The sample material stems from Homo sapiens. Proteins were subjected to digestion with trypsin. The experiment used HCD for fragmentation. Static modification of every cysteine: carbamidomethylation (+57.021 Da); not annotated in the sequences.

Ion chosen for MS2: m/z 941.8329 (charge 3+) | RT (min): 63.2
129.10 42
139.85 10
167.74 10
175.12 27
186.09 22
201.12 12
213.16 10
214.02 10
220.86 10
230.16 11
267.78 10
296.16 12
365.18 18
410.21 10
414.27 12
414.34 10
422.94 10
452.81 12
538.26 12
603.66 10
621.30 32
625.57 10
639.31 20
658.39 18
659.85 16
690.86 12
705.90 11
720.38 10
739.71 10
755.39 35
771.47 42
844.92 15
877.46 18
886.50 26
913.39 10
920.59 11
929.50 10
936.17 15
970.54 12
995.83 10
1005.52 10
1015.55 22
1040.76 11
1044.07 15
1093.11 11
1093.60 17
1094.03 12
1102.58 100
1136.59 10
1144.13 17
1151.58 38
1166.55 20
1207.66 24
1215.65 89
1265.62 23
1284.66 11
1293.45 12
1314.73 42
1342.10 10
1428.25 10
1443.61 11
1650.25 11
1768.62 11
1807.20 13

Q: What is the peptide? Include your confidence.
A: (-17.03)-QLANQTVGRAEKTEVLSEDLLQIER - 0.99

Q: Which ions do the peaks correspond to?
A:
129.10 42 ?
139.85 10 ?
167.74 10 ?
175.12 27 y1
186.09 22 int. AN
201.12 12 int. TV
213.16 10 int. VL
214.02 10 ?
220.86 10 ?
230.16 11 ?
267.78 10 ?
296.16 12 b3
365.18 18 ?
410.21 10 b4
414.27 12 ?
414.34 10 ?
422.94 10 ?
452.81 12 ?
538.26 12 b5
603.66 10 ?
621.30 32 b6-H2O
625.57 10 ?
639.31 20 b6
658.39 18 y5
659.85 16 ?
690.86 12 b13^2
705.90 11 ?
720.38 10 b7-H2O
739.71 10 ?
755.39 35 b14^2
771.47 42 y6
844.92 15 ?
877.46 18 ?
886.50 26 y7
913.39 10 ?
920.59 11 ?
929.50 10 ?
936.17 15 prec-NH3^3
970.54 12 ?
995.83 10 ?
1005.52 10 b10-NH3
1015.55 22 y8
1040.76 11 ?
1044.07 15 ?
1093.11 11 y19^2
1093.60 17 ?
1094.03 12 ?
1102.58 100 y9
1136.59 10 ?
1144.13 17 ?
1151.58 38 b11
1166.55 20 ?
1207.66 24 y21^2
1215.65 89 y10
1265.62 23 ?
1284.66 11 ?
1293.45 12 ?
1314.73 42 y11
1342.10 10 ?
1428.25 10 ?
1443.61 11 ?
1650.25 11 ?
1768.62 11 ?
1807.20 13 ?

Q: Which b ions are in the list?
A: b3, b4, b5, b6, b11, b13 and b14.

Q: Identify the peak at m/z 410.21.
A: What appears at m/z 410.21 is b4, namely the first 4 residues (QLAN), charge 1+.

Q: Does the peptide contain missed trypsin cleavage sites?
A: Missed cleavages: 2; C-terminal to R9 and K12.